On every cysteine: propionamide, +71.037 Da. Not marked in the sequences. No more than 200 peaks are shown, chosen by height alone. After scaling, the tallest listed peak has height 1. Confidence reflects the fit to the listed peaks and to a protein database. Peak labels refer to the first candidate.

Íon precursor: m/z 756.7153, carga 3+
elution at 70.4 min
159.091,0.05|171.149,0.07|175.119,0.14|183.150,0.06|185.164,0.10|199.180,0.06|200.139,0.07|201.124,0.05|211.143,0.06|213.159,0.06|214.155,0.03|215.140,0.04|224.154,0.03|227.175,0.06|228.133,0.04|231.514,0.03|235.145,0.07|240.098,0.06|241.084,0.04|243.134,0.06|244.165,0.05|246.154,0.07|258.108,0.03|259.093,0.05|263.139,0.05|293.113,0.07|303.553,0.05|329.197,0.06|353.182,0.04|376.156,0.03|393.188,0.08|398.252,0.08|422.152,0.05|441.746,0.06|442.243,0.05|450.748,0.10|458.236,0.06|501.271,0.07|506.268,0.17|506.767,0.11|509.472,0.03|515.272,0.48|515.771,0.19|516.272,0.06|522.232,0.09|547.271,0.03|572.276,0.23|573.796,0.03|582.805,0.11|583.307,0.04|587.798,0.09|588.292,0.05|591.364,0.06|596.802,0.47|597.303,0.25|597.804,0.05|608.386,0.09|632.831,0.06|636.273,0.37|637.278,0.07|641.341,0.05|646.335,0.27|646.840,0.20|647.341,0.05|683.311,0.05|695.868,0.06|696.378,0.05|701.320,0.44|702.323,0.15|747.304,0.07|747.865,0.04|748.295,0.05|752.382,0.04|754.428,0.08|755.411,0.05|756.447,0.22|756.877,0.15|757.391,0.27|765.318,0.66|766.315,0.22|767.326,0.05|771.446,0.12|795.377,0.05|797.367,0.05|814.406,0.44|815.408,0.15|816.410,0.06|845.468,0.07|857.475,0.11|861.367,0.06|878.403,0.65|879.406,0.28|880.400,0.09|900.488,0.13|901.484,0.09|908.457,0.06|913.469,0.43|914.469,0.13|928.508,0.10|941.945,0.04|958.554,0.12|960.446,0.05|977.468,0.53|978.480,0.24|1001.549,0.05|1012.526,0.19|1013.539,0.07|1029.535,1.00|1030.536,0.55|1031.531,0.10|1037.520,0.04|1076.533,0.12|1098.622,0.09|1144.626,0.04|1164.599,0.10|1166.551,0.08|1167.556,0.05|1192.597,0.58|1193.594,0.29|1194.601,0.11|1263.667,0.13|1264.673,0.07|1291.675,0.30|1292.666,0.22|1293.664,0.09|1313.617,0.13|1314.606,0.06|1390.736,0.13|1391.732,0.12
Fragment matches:
- y1, 175.119
- PL-CO internal, 183.150
- VL-CO internal, 185.164
- PL internal, 211.143
- VL internal, 213.159
- a2, 214.155
- LE-CO internal, 215.140
- YV-CO internal, 235.145
- LE internal, 243.134
- y2, 246.154
- EE internal, 259.093
- YV internal, 263.139
- YE internal, 293.113
- y3, 393.188
- b3, 398.252
- YEE internal, 422.152
- b7-H2O++, 441.746
- b7-H2O++ isotope, 442.243
- b7++, 450.748
- y4-CH4SO, 458.236
- b8-H2O++, 506.268
- b8-H2O++ isotope, 506.767
- b8++, 515.272
- b8++ isotope, 515.771
- b8++ 2nd isotope, 516.272
- y4, 522.232
- y5-CH4SO, 572.276
- b9-H2O++, 587.798
- b9-NH3++, 588.292
- b5-NH3, 591.364
- b9++, 596.802
- b9++ isotope, 597.303
- b9++ 2nd isotope, 597.804
- b5, 608.386
- y5, 636.273
- y5 isotope, 637.278
- b10++, 646.335
- b10++ isotope, 646.840
- b10++ 2nd isotope, 647.341
- b11++, 695.868
- y6-CH4SO, 701.320
- y6-CH4SO isotope, 702.323
- y6-H2O, 747.304
- y6-NH3, 748.295
- b6-NH3, 754.428
- y6, 765.318
- y6 isotope, 766.315
- b6, 771.446
- y7-CH4SO, 814.406
- y7-CH4SO isotope, 815.408
- y7-CH4SO 2nd isotope, 816.410
- y7-NH3, 861.367
- y7, 878.403
- y7 isotope, 879.406
- b7, 900.488
- b7 isotope, 901.484
- y8-CH4SO, 913.469
- y8-CH4SO isotope, 914.469
- y8-NH3, 960.446
- y8, 977.468
- y8 isotope, 978.480
- b8, 1029.535
- b8 isotope, 1030.536
- b8 2nd isotope, 1031.531
- y9, 1076.533
- a9, 1164.599
- b9, 1192.597
- b9 isotope, 1193.594
- b9 2nd isotope, 1194.601
- a10, 1263.667
- a10 isotope, 1264.673
- b10, 1291.675
- b11, 1390.736
- b11 isotope, 1391.732
Ranking: {"QLRPLYEEYVVLENEM[Oxidation]AR": "99%"}
PTMs: oxidation on M16
Chemical formula: C100H158N26O32S
Error: -0.7 ppm
Backbone bonds with an ion: 14 of 17
From protein: Angiotensin-converting enzyme 2 (ACE2, Q58DD0)
Organism: Bos taurus
Residues the ladder does not order: Q1-R3, P4-L5
Likely also present: AKFEELNMDLFR/2 at m/z 756.88, with b2 200.139, y6 795.377, y7 908.457, y9 1166.551, y10 1313.617

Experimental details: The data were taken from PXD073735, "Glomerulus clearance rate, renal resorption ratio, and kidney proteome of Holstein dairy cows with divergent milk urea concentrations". The sample was prepared from Bos taurus. Sample details: strain: German Holstein; material: kidney cortex and medulla; medium: total mixed ration, 15% crude protein. Proteolysis: trypsin. Measured on Q Exactive HF.